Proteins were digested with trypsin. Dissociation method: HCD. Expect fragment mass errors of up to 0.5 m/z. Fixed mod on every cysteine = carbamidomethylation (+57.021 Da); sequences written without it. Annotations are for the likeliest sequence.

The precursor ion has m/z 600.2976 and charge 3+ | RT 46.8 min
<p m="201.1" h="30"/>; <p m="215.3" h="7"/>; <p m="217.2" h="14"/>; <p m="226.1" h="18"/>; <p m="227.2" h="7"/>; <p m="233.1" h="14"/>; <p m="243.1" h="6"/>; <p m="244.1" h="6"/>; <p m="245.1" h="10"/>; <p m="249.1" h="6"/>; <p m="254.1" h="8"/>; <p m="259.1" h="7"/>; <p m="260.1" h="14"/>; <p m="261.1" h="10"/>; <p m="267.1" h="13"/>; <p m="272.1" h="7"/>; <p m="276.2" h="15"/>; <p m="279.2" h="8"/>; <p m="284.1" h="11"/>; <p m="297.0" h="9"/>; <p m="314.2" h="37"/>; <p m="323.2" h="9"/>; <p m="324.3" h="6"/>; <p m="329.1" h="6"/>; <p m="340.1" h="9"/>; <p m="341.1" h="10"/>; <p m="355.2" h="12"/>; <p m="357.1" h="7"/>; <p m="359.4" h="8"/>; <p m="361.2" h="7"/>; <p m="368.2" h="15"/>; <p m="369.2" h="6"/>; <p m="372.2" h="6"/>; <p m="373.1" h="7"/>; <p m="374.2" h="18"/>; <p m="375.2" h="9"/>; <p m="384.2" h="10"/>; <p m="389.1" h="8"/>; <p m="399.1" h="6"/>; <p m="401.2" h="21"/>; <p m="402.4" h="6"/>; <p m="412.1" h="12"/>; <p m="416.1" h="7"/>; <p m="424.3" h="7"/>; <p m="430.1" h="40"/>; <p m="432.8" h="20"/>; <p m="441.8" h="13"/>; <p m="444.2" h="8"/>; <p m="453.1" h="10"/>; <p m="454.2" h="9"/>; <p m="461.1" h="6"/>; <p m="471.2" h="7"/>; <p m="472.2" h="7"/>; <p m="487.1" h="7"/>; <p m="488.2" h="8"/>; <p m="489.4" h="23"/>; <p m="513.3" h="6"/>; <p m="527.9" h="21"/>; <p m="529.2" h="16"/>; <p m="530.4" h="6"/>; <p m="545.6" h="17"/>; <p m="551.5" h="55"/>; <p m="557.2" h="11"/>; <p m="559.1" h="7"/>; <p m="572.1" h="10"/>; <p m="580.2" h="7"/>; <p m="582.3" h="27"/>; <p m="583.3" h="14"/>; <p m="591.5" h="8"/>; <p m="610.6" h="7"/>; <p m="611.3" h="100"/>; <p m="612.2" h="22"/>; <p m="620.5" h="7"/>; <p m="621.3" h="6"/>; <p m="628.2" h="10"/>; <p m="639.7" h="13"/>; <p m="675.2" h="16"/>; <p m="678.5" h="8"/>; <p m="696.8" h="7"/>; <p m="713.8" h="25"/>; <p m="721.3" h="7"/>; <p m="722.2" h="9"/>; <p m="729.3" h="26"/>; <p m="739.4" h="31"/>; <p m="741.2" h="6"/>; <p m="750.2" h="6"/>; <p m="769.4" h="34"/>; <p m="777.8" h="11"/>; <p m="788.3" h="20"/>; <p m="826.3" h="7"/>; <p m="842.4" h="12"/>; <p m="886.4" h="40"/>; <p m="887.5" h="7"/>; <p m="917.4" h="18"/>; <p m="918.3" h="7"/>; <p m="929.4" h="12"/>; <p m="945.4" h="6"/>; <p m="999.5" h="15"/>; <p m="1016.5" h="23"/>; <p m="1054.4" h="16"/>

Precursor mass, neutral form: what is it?
1797.871 Da, the result of (m/z minus 1.00728) times 3.

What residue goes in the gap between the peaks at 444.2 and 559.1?
The spacing of 114.9 matches aspartate (D), whose residue mass is 115.0.

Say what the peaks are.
{"260.1": "y2 +LK", "374.2": "y3 +N", "675.2": "y5 +WD", "788.3": "y6 +L", "917.4": "y7 +E", "1054.4": "y8 +H", "527.9": "y8^2", "678.5": "y11^2 +DSV", "777.8": "y13^2 +QA", "826.3": "y14^2 +P", "551.5": "y14^3", "245.1": "b2 +FP", "444.2": "b4 +QA", "559.1": "b5 +D", "441.8": "b8^2 +SVH", "243.1": "y2-NH3", "357.1": "y3-NH3", "471.2": "y4-H2O", "628.2": "b6-H2O", "918.3": "y7+i"}

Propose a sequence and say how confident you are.
FPQADSVHELWDNLK (confidence 99%)

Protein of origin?
Polyketide synthase PksM (pksM, P40872), residues 3541 to 3555.

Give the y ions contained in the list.
y2, y3, y5, y6, y7, y8, y11, y13 and y14.

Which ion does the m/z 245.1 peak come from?
m/z 245.1 is b2: the first 2 residues (FP), charge 1+.

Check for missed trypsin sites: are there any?
Missed sites: 0.